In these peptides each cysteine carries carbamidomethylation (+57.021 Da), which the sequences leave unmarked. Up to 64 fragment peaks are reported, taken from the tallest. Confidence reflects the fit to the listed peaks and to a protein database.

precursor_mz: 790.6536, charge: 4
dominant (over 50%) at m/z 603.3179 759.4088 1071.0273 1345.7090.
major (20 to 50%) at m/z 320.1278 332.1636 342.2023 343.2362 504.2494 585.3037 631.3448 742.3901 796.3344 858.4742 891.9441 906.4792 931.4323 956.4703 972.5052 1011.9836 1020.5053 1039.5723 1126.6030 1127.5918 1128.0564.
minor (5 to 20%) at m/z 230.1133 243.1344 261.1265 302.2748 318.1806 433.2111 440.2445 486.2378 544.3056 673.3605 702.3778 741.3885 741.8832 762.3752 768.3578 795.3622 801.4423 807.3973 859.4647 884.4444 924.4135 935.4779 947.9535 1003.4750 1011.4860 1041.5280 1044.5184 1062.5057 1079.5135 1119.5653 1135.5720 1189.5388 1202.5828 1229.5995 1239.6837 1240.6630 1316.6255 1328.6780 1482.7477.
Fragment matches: 343.2362 (y(3) +PVK); 544.3056 (y(5) +SN); 631.3448 (y(6) +S); 801.4423 (y(8) +GL); 858.4742 (y(9) +G); 972.5052 (y(10) +N); 1135.5720 (y(11) +Y); 1345.7090 (y(13) +PL); 673.3605 (y(13)(2+)); 1482.7477 (y(14) +H); 741.8832 (y(14)(2+)); 891.9441 (y(16)(2+) +NW); 1020.5053 (y(18)(2+) +QE); 1071.0273 (y(19)(2+) +T); 1229.5995 (y(22)(2+) +GFL); 1328.6780 (y(24)(2+) +VV); 320.1278 (b(3) +TAM[Oxidation]); 433.2111 (b(4) +L); 504.2494 (b(5) +A); 603.3179 (b(6) +V); 702.3778 (b(7) +V); 759.4088 (b(8) +G); 906.4792 (b(9) +F); 956.4703 (b(17)(2+)); 440.2445 (y(4)-17); 1011.4860 (y(18)-18(2+)); 1011.9836 (y(18)-17(2+)); 1062.5057 (y(19)-17(2+)); 486.2378 (b(5)-18); 585.3037 (b(6)-18); 741.3885 (b(8)-18); 947.9535 (b(17)-17(2+)); 230.1133 (TQ internal); 261.1265 (M[Oxidation]L internal); 318.1806 (GFL internal); 332.1636 (AM[Oxidation]L internal); 742.3901 (y(14)(2+) isotope)
Candidate sequences: {"TAM[Oxidation]LAVVGFLTQENWHPLYNGGLSSNPVK": 0.99}
Mods: oxidation on M3 | Theoretical neutral mass: 3158.5859 Da | Error: -0.2 ppm | Matched intensity: 67% | Protein match: Light harvesting complex protein (LHCP23, D7G8V9) | Observed mass: 3158.585 Da

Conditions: This one is from Ectocarpus siliculosus. Recorded for this sample: strain: Ec32; material: histones from isolated nuclei; extract: acid-extracted histones, SDS-PAGE gel band, protease digest. The digesting enzyme was trypsin. Mass spectrometer Q Exactive HF-X, fragmentation HCD.